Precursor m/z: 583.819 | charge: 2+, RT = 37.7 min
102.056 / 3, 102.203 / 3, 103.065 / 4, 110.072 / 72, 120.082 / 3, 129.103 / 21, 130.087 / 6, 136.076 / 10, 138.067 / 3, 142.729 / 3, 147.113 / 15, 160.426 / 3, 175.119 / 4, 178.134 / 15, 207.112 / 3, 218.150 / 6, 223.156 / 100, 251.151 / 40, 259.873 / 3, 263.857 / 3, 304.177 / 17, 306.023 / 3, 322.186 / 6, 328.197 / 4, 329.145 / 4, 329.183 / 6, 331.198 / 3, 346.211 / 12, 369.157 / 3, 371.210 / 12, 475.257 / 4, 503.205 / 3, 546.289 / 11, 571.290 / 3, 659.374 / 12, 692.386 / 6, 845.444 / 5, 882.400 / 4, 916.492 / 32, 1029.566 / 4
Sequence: HIAWLAEQAK
Posterior probability: 0.99
Modified residues: none | Elemental formula: C54H83N15O14 | Monoisotopic mass: 1165.6244 Da | Matched intensity: 84% | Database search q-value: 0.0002 | Protein: Beta-2-syntrophin (SNTB2, Q13425) | Location: 328-337 | Organism: Homo sapiens
Peak identities: 147.113 -> y1 | 218.150 -> y2 | 346.211 -> y3 | 475.257 -> y4 | 546.289 -> y5 | 659.374 -> y6 | 845.444 -> y7 | 916.492 -> y8 | 1029.566 -> y9 | 251.151 -> b2 | 322.186 -> b3 | 692.386 -> b6 | 129.103 -> y1-H2O | 130.087 -> y1-NH3 | 328.197 -> y3-H2O | 329.183 -> y3-NH3 | 304.177 -> b3-H2O | 223.156 -> a2 | 329.145 -> AEQ internal | 371.210 -> IAW internal | 102.056 -> immonium E | 110.072 -> immonium H

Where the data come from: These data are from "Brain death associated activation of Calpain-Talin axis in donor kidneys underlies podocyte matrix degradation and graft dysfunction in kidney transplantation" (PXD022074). Origin (species): Homo sapiens. Recorded for this sample: run type: fraction series; material: kidney cortex biopsy, pooled; fraction: gel slice 12. Proteolysis was carried out with trypsin. Spectra were acquired on Q Exactive HF.